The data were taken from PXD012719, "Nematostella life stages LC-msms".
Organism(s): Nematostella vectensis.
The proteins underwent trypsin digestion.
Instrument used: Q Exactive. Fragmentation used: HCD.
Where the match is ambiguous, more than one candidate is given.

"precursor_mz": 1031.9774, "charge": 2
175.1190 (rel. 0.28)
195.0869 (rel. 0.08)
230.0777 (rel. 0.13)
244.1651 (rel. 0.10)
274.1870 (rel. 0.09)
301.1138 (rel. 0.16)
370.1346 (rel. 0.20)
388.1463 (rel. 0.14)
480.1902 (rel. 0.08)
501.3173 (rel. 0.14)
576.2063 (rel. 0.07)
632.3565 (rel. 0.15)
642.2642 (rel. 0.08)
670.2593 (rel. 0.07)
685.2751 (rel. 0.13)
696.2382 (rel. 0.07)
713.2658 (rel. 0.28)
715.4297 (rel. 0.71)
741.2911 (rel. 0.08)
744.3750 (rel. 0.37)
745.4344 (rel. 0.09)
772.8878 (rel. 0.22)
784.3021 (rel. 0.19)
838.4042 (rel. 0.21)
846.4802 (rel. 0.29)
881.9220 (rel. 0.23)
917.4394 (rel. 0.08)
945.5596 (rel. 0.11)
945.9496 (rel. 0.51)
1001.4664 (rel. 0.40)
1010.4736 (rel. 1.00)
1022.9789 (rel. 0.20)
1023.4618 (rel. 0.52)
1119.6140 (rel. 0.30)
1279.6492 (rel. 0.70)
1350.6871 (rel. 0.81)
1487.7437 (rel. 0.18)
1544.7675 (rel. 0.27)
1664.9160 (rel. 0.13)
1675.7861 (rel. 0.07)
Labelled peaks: 175.1190 = y1 +R | 274.1870 = y2 +V | 501.3173 = y4 +NL | 632.3565 = y5 +M | 745.4344 = y6 +L | 846.4802 = y7 +T | 945.5596 = y8 +V | 1119.6140 = y10 +SS | 1279.6492 = y11 +C[+57.0215] | 1350.6871 = y12 +A | 1487.7437 = y13 +H | 744.3750 = y13^2 | 1544.7675 = y14 +G | 772.8878 = y14^2 | 1675.7861 = y15 +M | 838.4042 = y15^2 | 881.9220 = y16^2 +S | 917.4394 = y17^2 +A | 945.9496 = y18^2 +G | 230.0777 = b2 +[+43.0058]-EG | 301.1138 = b3 +A | 388.1463 = b4 +S | 576.2063 = b6 +MG | 713.2658 = b7 +H | 784.3021 = b8 +A | 370.1346 = b4-H2O | 685.2751 = a7 | 1022.9789 = precursor-H2O^2 | 1023.4618 = precursor-NH3^2 | 195.0869 = internal GH
Proposed peptide: [+43.0058]-EGASMGHAC[+57.0215]SSVTLMNLVR
Match confidence: strong, 90%
Formula: C82H139N27O29S3; Calculated monoisotopic mass: 2061.9394 Da; Matched intensity: 73%; Bond coverage: 16 of 18; Protein: Uncharacterized protein (NEMVEDRAFT_v1g246312, A7SN52); Organism: Nematostella vectensis; Measured neutral mass: 2061.940 Da; Order not shown by the fragments: N16-L17